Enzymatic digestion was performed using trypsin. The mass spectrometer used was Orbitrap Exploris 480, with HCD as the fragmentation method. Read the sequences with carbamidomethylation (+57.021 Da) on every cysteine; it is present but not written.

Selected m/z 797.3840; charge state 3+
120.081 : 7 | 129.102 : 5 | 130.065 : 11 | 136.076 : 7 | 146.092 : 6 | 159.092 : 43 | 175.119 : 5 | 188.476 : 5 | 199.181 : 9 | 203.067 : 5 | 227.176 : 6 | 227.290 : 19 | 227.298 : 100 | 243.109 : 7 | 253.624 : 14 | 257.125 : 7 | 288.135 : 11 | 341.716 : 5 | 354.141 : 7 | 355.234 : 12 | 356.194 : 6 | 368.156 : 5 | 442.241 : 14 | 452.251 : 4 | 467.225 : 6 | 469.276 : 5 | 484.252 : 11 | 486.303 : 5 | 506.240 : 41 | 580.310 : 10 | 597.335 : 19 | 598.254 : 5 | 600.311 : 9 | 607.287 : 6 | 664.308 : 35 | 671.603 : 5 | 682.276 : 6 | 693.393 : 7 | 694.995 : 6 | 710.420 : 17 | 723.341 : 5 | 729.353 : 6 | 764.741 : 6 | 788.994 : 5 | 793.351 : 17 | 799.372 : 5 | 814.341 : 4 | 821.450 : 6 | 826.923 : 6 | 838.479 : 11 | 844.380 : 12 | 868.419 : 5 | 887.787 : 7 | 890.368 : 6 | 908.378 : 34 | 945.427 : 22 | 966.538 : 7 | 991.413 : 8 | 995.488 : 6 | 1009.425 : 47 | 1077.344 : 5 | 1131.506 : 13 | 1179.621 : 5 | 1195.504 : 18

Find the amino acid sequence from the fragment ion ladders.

A precursor at m/z 797.3840 with charge 3+ means a neutral mass of 2389.130 Da.

y series | from C-terminus | start H2O + H+ (19.018):
y1 175.119: +156.101 = R
y? 506.240: +331.121 = residues left unassigned
y? 607.287: +101.047 = T
y? 664.308: +57.021 = G
y? 793.351: +129.043 = E
y? 908.378: +115.027 = D
y? 1009.425: +101.047 = T
y? 1195.504: +186.079 = W
Step from the final y ion to the whole peptide (MH+): 1194.63 = residues left unassigned

b series, N-terminal end first, starting from the mass of a proton (1.007):
b2 227.176: +226.169 = perhaps L/I + L/I
b3 355.234: +128.058 = Q
b4 469.276: +114.042 = N
b5 597.335: +128.059 = Q
b6 710.420: +113.085 = L/I
b7 838.479: +128.059 = Q
b8 966.538: +128.059 = Q

Across the two ladders, b 966.538 to the complement of y 1195.504: 229.10 = perhaps Q + T (order unknown)

These steps get as far as [226.169]QNQLQQ[229.10]WTDEGT[331.121]R, leaving the gaps open. Any L could be I.

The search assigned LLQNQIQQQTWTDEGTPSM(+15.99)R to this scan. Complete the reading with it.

LL accounts for the 226.169 gap (calc. 226.168).
QT accounts for the 229.10 gap (calc. 229.106).
PSM(+15.99) accounts for the 331.121 gap (calc. 331.120).
Peptide mass: 2389.133 Da (calculated).

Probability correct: 99%
Marked peaks:
ion	m/z
imm W	159.092
y1	175.119
a2	199.181
b2	227.176
internal QN	243.109
y4++	253.624
internal QQ	257.125
internal TW	288.135
b3	355.234
internal LQN	356.194
y4-CH4SO	442.241
b4-NH3	452.251
b4	469.276
internal LQNQ	484.252
y4	506.240
b5-NH3	580.310
b5	597.335
y10++	598.254
y6-CH4SO	600.311
y5	607.287
y6	664.308
b6-NH3	693.393
b6	710.420
y7-CH4SO	729.353
y7	793.351
b7-NH3	821.450
b7	838.479
y8-CH4SO	844.380
y8-H2O	890.368
y8	908.378
y9-CH4SO	945.427
b8	966.538
y9-H2O	991.413
y9	1009.425
y10-CH4SO	1131.506
y10	1195.504